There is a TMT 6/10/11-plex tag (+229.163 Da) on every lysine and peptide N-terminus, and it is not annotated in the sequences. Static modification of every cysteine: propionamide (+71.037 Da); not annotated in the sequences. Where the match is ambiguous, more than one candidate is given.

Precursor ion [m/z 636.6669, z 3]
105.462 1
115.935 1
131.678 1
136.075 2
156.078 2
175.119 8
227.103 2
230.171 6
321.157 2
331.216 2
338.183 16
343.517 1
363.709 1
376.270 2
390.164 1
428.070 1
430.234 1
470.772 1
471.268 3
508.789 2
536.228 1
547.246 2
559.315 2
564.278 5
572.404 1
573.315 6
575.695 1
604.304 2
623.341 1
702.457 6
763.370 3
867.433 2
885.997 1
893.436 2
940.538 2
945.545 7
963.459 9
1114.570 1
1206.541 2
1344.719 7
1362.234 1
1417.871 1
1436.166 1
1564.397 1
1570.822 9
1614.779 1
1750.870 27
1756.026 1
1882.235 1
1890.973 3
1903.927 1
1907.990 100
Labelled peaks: 175.119 y1 +R, 338.183 y2 +Y, 564.278 y4 +PE, 763.370 y6 +QA, 963.459 y8 +AE, 1206.541 y10 +QD, 702.457 b2 +KD, 945.545 b4 +QD, 508.789 b5^2 +A, 573.315 b6^2 +E, 1344.719 b8 +QA, 1570.822 b10 +PE, 867.433 b11^2 +Y, 321.157 y2-NH3, 547.246 y4-NH3, 1907.990 precursor, 390.164 int(PEY), 136.075 immonium Y, 230.171 cleaved tag
Plausible peptides:
  KDQDAEQAPEYR, confident, 99%
PTMs: only the fixed ones | Molecular formula: C76[13C]8H132N20[15N]2O28 | Calculated mass: 1906.9790 Da | Mass error: -0.1 ppm | Share of listed intensity explained: 72% | Bonds covered: 7 of 11 | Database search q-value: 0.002 | From protein: Myelin-oligodendrocyte glycoprotein (Mog, Q61885) | Residues: 83-94 | Neutral mass: 1906.979 Da

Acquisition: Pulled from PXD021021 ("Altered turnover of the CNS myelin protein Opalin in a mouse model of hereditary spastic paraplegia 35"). Taxon: Mus musculus. Sample conditions: material: brain myelin; mixed conditions: wild type and FA2H knockout at 6, 13 and 17 months. Digestion protease: trypsin. Instrument of acquisition: LTQ Orbitrap Velos. Processing: isotope clusters collapsed and converted to charge 1; other peaks left as measured.